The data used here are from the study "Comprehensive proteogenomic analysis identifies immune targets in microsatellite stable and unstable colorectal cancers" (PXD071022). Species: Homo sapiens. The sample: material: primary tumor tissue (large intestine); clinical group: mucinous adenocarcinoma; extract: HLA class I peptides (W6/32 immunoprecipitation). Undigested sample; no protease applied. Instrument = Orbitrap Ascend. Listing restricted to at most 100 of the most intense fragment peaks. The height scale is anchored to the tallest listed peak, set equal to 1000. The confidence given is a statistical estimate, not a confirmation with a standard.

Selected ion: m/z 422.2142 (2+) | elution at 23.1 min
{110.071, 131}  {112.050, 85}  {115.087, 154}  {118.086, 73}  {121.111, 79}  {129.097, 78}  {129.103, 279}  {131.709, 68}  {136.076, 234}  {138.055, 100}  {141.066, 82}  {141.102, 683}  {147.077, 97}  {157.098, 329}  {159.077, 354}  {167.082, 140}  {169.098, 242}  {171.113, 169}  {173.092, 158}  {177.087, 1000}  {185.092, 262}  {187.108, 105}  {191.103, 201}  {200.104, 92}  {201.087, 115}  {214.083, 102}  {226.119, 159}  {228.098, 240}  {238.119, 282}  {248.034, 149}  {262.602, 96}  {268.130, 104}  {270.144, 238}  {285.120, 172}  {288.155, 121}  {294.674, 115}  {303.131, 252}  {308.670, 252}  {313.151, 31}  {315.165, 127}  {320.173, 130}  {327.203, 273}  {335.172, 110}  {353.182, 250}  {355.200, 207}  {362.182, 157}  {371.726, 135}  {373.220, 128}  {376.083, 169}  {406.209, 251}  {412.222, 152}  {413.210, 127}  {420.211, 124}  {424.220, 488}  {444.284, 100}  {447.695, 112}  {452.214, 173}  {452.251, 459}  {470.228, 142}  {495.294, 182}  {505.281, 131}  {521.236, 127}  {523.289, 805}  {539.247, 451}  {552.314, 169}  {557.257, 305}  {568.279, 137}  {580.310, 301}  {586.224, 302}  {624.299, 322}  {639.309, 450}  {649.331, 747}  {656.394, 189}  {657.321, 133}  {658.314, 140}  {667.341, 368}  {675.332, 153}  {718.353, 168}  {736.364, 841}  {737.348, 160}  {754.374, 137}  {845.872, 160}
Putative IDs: {"APPSAVGSSA": "99%"}
PTMs: none
Molecular formula: C35H58N10O14
Precursor mass error: +0.5 ppm
Precursor neutral mass: 842.414 Da
Order not fixed by the main ion series: A1-P2, P3-S4
Ions assigned: 129.103: int VG-28; 141.102: a2; 157.098: int VG; 159.077: y2-18; 167.082: int PS-18; 169.098: b2; 171.113: int AV; 177.087: y2; 185.092: int PS; 303.131: y4-18; 315.165: int SAVG; 335.172: b4-18; 353.182: b4; 355.200: int PSAV; 406.209: b5-18; 412.222: int PSAVG; 413.210: prec-18(2+); 420.211: y5; 424.220: b5; 452.251: int PPSAV; 495.294: a6; 505.281: b6-18; 523.289: b6; 552.314: a7; 580.310: b7; 649.331: b8-18; 657.321: y8-18; 667.341: b8; 675.332: y8; 736.364: b9-18; 754.374: b9